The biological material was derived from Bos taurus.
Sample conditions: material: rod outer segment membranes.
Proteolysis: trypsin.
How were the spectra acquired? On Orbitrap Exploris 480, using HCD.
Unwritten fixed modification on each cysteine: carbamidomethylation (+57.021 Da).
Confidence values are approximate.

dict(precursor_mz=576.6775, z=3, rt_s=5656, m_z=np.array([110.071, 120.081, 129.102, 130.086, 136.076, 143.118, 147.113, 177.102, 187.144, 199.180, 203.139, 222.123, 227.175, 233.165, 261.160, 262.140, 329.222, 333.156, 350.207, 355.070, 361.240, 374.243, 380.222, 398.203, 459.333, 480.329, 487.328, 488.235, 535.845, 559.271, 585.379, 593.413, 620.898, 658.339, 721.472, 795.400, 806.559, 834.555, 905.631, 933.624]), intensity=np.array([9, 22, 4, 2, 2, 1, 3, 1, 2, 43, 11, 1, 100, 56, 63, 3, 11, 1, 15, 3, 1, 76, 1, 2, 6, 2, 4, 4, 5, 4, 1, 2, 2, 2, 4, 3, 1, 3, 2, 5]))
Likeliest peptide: RPLILQLVHVAPEDK
Reliability: 0.90
Mods: none | Formula: C79H134N22O21 | Monoisotopic mass: 1727.0094 Da | Precursor mass error: +0.7 ppm | Matched intensity: 13% | Backbone bonds with an ion: 10 of 14 | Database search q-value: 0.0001 | Source protein: Dynamin-1-like protein (DNM1L, Q2KIA5) | Position in protein: 61-75 | Order not shown by the fragments: R1-I4, P12-E13
Matched peaks:
147.113,y1 +K
262.140,y2 +D
488.235,y4 +PE
559.271,y5 +A
658.339,y6 +V
795.400,y7 +H
398.203,y7 2+
480.329,b4
593.413,b5 +L
721.472,b6 +Q
361.240,b6 2+
834.555,b7 +L
933.624,b8 +V
535.845,b9 2+ +H
585.379,b10 2+ +V
620.898,b11 2+ +A
129.102,y1-H2O
130.086,y1-NH3
806.559,a7
905.631,a8
110.071,imm H